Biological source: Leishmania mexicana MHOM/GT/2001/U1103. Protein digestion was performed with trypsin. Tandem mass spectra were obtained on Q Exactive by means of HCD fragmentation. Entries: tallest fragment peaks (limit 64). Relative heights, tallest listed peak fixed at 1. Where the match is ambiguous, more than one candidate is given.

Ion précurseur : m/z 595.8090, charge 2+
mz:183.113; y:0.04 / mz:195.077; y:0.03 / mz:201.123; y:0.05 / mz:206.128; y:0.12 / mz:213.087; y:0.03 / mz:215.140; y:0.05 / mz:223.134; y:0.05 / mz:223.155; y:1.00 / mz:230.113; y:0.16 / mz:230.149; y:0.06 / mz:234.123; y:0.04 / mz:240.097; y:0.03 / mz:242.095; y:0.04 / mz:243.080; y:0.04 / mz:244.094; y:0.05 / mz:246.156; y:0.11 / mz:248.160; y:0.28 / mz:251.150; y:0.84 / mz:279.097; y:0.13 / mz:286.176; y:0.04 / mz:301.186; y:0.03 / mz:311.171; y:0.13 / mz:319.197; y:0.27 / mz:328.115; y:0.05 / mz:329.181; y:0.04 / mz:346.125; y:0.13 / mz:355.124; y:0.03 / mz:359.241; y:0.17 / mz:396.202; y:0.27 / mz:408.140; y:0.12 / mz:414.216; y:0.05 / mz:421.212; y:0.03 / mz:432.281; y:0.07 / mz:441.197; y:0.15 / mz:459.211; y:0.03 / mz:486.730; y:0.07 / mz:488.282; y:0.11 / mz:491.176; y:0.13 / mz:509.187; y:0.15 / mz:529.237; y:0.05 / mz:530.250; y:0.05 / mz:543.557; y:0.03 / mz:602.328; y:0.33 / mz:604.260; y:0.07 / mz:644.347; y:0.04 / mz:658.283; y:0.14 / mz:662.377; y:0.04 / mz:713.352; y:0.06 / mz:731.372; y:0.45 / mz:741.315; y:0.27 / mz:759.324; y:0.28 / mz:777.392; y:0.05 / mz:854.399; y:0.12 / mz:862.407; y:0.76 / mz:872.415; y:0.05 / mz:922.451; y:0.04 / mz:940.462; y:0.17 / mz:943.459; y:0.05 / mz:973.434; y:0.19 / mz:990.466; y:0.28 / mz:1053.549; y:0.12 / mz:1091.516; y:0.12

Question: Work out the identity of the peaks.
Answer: y2 +TK (248.160); y3 +A (319.197); y4 +L (432.281); y6 +ET (662.377); y7 +D (777.392); y8 +Y (940.462); y9 +L (1053.549); b2 +HL (251.150); b3 +Y (414.216); b4 +D (529.237); b5 +E (658.283); b6 +T (759.324); b7 +L (872.415); b8 +A (943.459); y2-H2O (230.149); y3-H2O (301.186); y8-H2O (922.451); b3-H2O (396.202); b6-H2O (741.315); b7-H2O (854.399); a2 (223.155); internal TL (215.140); internal YD (279.097); internal TLA (286.176); internal DET-H2O (328.115); internal DET (346.125); internal YDE (408.140); internal DETL (459.211); internal YDET (509.187)

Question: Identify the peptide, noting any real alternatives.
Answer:
1. HLYDETLATK, confident
Looks chimeric with: VTQMENELAR/2 at m/z 595.80, with b2 (201.123); y2 (246.156); b3 (329.181); y3 (359.241); y4 (488.282); y5 (602.328); y6 (731.372); y7 (862.407); y8 (990.466); y9 (1091.516)